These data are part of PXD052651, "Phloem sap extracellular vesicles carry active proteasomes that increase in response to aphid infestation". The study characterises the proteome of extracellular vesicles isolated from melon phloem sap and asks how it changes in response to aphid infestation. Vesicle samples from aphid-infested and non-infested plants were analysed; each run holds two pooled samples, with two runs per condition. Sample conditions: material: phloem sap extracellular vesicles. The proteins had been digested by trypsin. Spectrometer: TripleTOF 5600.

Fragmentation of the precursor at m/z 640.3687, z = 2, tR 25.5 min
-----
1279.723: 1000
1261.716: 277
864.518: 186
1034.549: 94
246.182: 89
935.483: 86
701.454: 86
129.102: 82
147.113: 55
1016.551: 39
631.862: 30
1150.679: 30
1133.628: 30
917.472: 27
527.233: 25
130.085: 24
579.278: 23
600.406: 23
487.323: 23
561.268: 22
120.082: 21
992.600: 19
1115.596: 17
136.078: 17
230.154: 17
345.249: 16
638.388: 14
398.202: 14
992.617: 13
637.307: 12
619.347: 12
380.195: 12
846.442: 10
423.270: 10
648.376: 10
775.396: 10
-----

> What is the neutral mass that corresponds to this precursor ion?
Using (m/z − 1.00728) × 2, the mass is 1278.723 Da.

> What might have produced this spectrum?
1. EGTKYTLAAVVK (99%)

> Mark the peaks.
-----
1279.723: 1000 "p"
1261.716: 277 "?"
864.518: 186 "y8"
1034.549: 94 "b10"
246.182: 89 "y2"
935.483: 86 "b9"
701.454: 86 "y7"
129.102: 82 "y1-H2O"
147.113: 55 "y1"
1016.551: 39 "b10-H2O"
631.862: 30 "?"
1150.679: 30 "y11"
1133.628: 30 "b11"
917.472: 27 "b9-H2O"
527.233: 25 "?"
130.085: 24 "y1-NH3"
579.278: 23 "b5"
600.406: 23 "y6"
487.323: 23 "y5"
561.268: 22 "b5-H2O"
120.082: 21 "?"
992.600: 19 "?"
1115.596: 17 "b11-H2O"
136.078: 17 "Y immonium"
230.154: 17 "?"
345.249: 16 "y3"
638.388: 14 "?"
398.202: 14 "b4-H2O"
992.617: 13 "y9"
637.307: 12 "?"
619.347: 12 "?"
380.195: 12 "?"
846.442: 10 "b8-H2O"
423.270: 10 "?"
648.376: 10 "?"
775.396: 10 "b7-H2O"
-----

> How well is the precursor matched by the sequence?
Computed m/z 640.3665, giving +3.5 ppm error.

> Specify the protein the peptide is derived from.
Cysteine proteinase inhibitor 1 (E5676_scaffold202G002010, A0A5A7SH83), residues 34 to 45.

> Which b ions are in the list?
b5, b9, b10 and b11.

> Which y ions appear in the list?
y1, y2, y3, y5, y6, y7, y8, y9 and y11.